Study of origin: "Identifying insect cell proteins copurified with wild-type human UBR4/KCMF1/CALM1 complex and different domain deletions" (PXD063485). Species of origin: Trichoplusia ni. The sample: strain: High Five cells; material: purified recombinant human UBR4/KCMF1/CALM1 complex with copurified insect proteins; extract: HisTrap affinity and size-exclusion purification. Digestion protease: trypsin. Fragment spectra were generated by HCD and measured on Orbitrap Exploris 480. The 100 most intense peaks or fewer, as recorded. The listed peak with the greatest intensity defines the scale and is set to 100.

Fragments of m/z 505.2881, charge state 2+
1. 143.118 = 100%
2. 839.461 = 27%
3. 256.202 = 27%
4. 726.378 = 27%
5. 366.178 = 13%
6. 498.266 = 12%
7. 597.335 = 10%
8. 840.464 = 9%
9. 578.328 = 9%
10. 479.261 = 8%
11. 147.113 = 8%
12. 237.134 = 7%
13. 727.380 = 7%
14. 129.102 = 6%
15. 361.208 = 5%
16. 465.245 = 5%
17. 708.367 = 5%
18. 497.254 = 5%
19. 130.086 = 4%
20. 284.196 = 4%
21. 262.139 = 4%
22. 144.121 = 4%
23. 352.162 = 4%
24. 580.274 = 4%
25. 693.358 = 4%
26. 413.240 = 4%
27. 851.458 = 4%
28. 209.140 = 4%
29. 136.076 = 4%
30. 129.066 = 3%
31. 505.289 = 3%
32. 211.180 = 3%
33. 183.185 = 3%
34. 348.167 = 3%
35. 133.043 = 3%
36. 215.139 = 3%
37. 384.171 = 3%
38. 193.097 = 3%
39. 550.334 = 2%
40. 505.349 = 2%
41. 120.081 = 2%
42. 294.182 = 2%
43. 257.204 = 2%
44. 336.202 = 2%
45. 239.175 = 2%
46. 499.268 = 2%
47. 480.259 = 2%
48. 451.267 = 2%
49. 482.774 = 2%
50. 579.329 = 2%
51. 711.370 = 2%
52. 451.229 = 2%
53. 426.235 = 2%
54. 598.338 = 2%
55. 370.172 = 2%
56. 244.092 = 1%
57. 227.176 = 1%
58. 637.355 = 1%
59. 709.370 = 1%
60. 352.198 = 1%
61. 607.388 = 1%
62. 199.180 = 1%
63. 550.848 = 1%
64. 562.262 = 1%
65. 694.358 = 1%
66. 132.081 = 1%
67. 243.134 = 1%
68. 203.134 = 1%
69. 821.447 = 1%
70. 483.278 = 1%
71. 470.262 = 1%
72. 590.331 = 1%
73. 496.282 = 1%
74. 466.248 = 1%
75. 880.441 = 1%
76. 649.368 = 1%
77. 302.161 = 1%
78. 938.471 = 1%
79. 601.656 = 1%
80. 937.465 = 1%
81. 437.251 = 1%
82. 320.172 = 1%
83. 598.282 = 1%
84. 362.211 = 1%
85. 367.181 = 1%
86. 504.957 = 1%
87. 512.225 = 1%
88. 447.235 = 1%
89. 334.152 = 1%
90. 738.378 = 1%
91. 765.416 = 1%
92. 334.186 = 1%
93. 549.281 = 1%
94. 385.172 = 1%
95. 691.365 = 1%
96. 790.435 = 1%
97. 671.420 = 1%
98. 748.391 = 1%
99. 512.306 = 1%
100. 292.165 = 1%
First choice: (cam)-ILEVHVDK
Assignment confidence: 85%
Not ruled out: none found
Modifications: carbamidomethylation on the N-terminus
Calculated mass: 1008.5604 Da
Mass error: +1.2 ppm
Bond coverage: 7 of 7
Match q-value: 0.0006
Precursor neutral mass: 1008.562 Da
Order not fixed by the main ion series: none
Assignments:
147.113  y1
262.139  y2
361.208  y3
498.266  y4
597.335  y5
726.378  y6
839.461  y7
284.196  b2
413.240  b3
512.306  b4
649.368  b5
129.102  y1-H2O
130.086  y1-NH3
480.259  y4-H2O
708.367  y6-H2O
821.447  y7-H2O
143.118  a1
256.202  a2
496.282  prec-H2O^2+
505.289  prec^2+
209.140  int VH-CO
215.139  int LE-CO
237.134  int VH
243.134  int LE
336.202  int VHV
348.167  int EVH-H2O
352.162  int HVD
366.178  int EVH
451.229  int VHVD
465.245  int EVHV
479.261  int LEVH
144.121  a1 isotope
257.204  a2 isotope
362.211  y3 isotope
367.181  int EVH isotope
466.248  int EVHV isotope
499.268  y4 isotope
598.338  y5 isotope
709.370  y6-H2O isotope
727.380  y6 isotope
840.464  y7 isotope